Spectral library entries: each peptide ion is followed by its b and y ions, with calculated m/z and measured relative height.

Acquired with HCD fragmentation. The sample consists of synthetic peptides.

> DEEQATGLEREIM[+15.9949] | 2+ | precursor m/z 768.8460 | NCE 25
166.0532  100 y1
245.0768  29 b2
279.1373  15 y2
374.1194  27 b3
502.1780  22 b4
518.2606  7 y9 2+
564.2810  21 y4
573.2151  26 b5
582.2899  12 y10 2+
629.7809  15 b11 2+
646.8112  7 y11 2+
674.2628  15 b6
693.3236  30 y5
806.4077  13 y6
863.4291  69 y7
964.4768  76 y8
1035.5139  58 y9
1163.5725  15 y10
1371.6387  41 b12

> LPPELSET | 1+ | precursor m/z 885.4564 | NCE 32
211.1441  27 b2
308.1969  3 b3
437.2395  38 b4
449.2242  1 y4
550.3235  17 b5
637.3555  6 b6
675.3196  14 y6
766.3981  8 b7
772.3723  100 y7

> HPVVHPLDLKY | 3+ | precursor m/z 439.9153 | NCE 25
182.0812  58 y1
235.1190  13 b2
285.6610  18 b5 2+
310.1761  11 y2
334.1874  6 b3
374.7156  100 y6 2+
423.2602  24 y3
433.2558  39 b4
443.2451  5 y7 2+
448.2429  93 b8 2+
492.7793  5 y8 2+
504.7849  18 b9 2+
538.2871  12 y4
542.3135  18 y9 2+
568.8324  25 b10 2+
570.3147  56 b5
590.8398  77 y10 2+
651.3712  9 y5
748.4240  27 y6
885.4828  8 y7
895.4785  6 b8
984.5513  3 y8
1008.5625  6 b9

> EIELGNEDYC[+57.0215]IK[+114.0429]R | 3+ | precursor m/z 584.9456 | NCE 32
175.1190  36 y1
243.1339  26 b2
265.6741  1 y3 2+
345.6894  6 y4 2+
372.1765  12 b3
417.2568  47 y2
427.2211  8 y5 2+
485.2606  3 b4
530.3409  48 y3
549.2559  7 y7 2+
606.2773  12 y8 2+
634.7880  26 y9 2+
656.3250  2 b6
690.3716  100 y4
755.8514  3 y11 2+
853.4349  64 y5
968.4619  65 y6
1097.5044  24 y7
1211.5474  5 y8
1268.5688  14 y9

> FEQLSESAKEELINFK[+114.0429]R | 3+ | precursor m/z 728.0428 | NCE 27
175.1190  9 y1
277.1183  45 b2
339.6877  3 y4 2+
396.2298  5 y5 2+
405.1768  52 b3
417.2568  9 y2
452.7718  2 y6 2+
518.2609  9 b4
564.3253  19 y3
575.2748  3 b10 2+
605.2930  3 b5
639.7961  9 b11 2+
645.8619  10 y9 2+
678.3682  69 y4
681.3804  8 y10 2+
696.3381  6 b12 2+
724.8964  20 y11 2+
734.3356  2 b6
752.8801  1 b13 2+
789.4177  21 y12 2+
791.4523  35 y5
832.9338  100 y13 2+
889.4758  62 y14 2+
892.4047  2 b8
904.5363  14 y6
953.5051  52 y15 2+
1018.0264  11 y16 2+
1033.5789  10 y7
1149.5422  2 b10
1162.6215  12 y8
1278.5848  7 b11
1290.7164  4 y9
1361.7535  2 y10
1391.6689  6 b12
1448.7856  2 y11

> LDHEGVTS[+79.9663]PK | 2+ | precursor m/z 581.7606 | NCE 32
147.1128  8 y1
229.1183  10 b2
244.1656  76 y2
366.1772  53 b3
411.1639  5 y3
467.7051  100 y8 2+
495.2198  31 b4
512.2116  7 y4
525.2186  37 y9 2+
552.2413  7 b5
611.2800  4 y5
651.3097  28 b6
668.3015  44 y6
752.3574  4 b7
797.3441  20 y7
934.4030  10 y8
1049.4299  4 y9

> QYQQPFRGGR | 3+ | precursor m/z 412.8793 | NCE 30
175.1190  4 y1
223.1351  3 y4 2+
289.1619  10 y3
292.1292  8 b2
296.6693  6 y5 2+
345.1957  100 y6 2+
409.2250  35 y7 2+
420.1878  2 b3
473.2543  61 y8 2+
531.7594  2 b9 2+
554.7859  23 y9 2+
689.3842  4 y6

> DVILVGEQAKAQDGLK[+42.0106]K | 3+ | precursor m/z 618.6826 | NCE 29
147.1128  17 y1
215.1026  36 b2
317.2183  13 y2
328.1867  36 b3
441.2708  15 b4
487.3239  12 y4
564.8222  10 y10 2+
602.3508  3 y5
629.3435  7 y11 2+
657.8542  78 y12 2+
707.3884  100 y13 2+
763.9305  79 y14 2+
801.4465  12 y7
820.4725  53 y15 2+
929.5414  3 y8
1000.5786  2 y9
1314.7012  3 y12

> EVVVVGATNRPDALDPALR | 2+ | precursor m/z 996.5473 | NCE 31
175.1190  8 y1
229.1183  3 b2
328.1867  4 b3
427.2551  3 b4
456.2929  100 y4
755.4298  8 b8
967.5208  3 y9
1025.5739  2 b10
1237.6648  8 y11
1536.8016  36 b15